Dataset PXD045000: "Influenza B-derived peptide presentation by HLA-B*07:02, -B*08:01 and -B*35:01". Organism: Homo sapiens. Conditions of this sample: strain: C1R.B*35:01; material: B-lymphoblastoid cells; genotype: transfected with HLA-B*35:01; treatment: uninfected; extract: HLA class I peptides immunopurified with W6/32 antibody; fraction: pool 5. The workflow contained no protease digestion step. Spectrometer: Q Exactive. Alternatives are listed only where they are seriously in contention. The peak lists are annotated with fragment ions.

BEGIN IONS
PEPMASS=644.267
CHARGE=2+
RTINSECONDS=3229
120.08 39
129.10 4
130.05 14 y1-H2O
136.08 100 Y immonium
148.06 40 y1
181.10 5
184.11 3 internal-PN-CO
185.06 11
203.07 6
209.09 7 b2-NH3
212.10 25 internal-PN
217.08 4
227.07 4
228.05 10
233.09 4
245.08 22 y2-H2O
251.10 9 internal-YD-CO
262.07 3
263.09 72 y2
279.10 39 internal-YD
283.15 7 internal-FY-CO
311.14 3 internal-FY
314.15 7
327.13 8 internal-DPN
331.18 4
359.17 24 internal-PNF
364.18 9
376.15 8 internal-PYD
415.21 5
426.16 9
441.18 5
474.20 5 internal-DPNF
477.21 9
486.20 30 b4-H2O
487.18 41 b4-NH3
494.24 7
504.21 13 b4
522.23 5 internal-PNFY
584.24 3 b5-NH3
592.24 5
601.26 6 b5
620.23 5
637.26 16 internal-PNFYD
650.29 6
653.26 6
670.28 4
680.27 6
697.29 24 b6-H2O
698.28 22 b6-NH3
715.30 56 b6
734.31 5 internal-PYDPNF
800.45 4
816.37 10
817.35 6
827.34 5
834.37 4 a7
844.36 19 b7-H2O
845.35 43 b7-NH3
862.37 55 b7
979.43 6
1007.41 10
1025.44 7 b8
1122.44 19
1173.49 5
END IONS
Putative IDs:
1. QPYDPNFYDE, 0.99
Molecular formula: C59H74N12O21
Theoretical neutral mass: 1286.5091 Da
Backbone bonds with an ion: 6 of 9
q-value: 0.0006
Observed mass: 1286.519 Da
Order taken from the database: Q1-D4